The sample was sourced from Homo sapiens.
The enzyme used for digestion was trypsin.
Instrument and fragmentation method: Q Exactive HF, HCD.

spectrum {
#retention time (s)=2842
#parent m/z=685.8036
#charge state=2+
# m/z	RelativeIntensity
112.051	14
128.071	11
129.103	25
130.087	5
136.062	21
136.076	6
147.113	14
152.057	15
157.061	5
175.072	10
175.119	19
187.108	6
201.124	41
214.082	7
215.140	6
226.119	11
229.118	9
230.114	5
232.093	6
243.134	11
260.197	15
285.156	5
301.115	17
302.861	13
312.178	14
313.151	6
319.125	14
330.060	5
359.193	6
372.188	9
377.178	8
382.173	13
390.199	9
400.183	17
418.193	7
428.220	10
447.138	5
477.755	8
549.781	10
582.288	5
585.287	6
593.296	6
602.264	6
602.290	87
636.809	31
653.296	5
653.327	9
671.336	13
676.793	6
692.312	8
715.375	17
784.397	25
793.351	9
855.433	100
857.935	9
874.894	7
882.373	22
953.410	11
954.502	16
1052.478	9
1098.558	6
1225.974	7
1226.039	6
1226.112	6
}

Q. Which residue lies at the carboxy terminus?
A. That is arginine (R).

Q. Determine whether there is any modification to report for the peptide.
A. Yes, the peptide is modified: phosphorylation on S7.

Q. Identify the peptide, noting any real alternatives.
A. SSGSVAS[+79.9663]LPQSDR (prob. 99%)

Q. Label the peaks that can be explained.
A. 157.061 b(2)-18, 175.072 b(2), 175.119 y(1), 187.108 int. SV, 214.082 b(3)-18, 226.119 int. PQ, 232.093 b(3), 301.115 b(4)-18, 313.151 int. PQS, 319.125 b(4), 377.178 y(3), 390.199 a(5), 400.183 b(5)-18, 418.193 b(5), 428.220 y(8)-98^2+, 477.755 y(9)-98^2+, 549.781 y(11)-98^2+, 593.296 y(12)-98^2+, 602.290 y(5), 636.809 precursor-98^2+, 671.336 b(8)-98, 676.793 precursor-18^2+, 715.375 y(6), 784.397 y(7)-98, 855.433 y(8)-98, 882.373 y(7), 953.410 y(8), 954.502 y(9)-98, 1052.478 y(9), 1098.558 y(11)-98

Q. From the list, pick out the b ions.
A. b2, b3, b4 and b5.

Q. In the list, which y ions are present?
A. y1, y3, y5, y6, y7, y8 and y9.

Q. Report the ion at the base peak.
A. m/z 855.433 represents y(8)-98, namely the last 8 residues (ASLPQSDR), charge 1+ after loss of phosphoric acid.